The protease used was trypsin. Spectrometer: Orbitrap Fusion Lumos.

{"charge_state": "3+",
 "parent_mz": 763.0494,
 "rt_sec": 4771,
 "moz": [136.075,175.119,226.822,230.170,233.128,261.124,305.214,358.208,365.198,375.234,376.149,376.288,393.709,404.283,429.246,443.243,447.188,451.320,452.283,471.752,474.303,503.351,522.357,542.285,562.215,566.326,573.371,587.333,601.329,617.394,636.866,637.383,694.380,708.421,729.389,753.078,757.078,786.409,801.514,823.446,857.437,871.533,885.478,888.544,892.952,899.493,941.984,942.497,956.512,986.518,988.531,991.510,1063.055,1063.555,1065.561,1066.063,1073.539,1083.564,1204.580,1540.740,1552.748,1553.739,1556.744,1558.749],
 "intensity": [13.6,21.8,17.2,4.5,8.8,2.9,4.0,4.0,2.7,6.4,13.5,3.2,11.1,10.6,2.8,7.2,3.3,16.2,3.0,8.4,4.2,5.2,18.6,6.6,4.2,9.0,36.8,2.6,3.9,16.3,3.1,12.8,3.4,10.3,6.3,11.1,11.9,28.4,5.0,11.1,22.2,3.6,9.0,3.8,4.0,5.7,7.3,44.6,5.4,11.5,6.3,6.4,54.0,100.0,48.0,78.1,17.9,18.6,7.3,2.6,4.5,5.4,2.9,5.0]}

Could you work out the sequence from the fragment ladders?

Since the precursor at m/z 763.0494 has charge 3+, its neutral mass is 2286.126 Da.

y series, read from the C-terminus, beginning at water plus a proton (19.018):
y1 451.320: +432.302 = K(+304.21)
y2 522.357: +71.037 = A
y3 637.383: +115.026 = D
y4 708.421: +71.038 = A
y5 823.446: +115.025 = D
y6 986.518: +163.072 = Y
y7 1083.564: +97.046 = P
y? 1558.749: +475.185 = unidentified residues
MH+ - last y ion: 728.38 = unidentified residues

b-ion series, N-terminus onward, starting at 1.007 (a proton):
b1 452.283: +451.276 = F with the terminal +304.21
b2 566.326: +114.043 = N
b3 729.389: +163.063 = Y
b4 786.409: +57.020 = G
b5 885.478: +99.069 = V
b6 942.497: +57.019 = G
b7 1073.539: +131.042 = M
b8 1204.580: +131.041 = M

It matches (tmtpro)-FNYGVGMMPYDADAK(tmtpro), which is 2286.131 Da by calculation.

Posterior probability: 0.99
Fragment ions:
* 1065.561 = y(7)-H2O+
* 942.497 = b(6)+
* 786.409 = b(4)+
* 522.357 = y(2)+
* 1083.564 = y(7)+
* 1073.539 = b(7)+
* 451.320 = y(1)+
* 136.075 = immonium Y
* 376.149 = internal PYD
* 637.383 = y(3)+
* 986.518 = y(6)+
* 823.446 = y(5)+
* 708.421 = y(4)+
* 566.326 = b(2)+
* 885.478 = b(5)+
* 1204.580 = b(8)+
* 542.285 = y(7)++
* 729.389 = b(3)+
* 1558.749 = y(12)+
* 562.215 = internal PYDAD
* 305.214 = whole tag
* 447.188 = internal PYDA
* 452.283 = b(1)+
* 1540.740 = y(12)-H2O+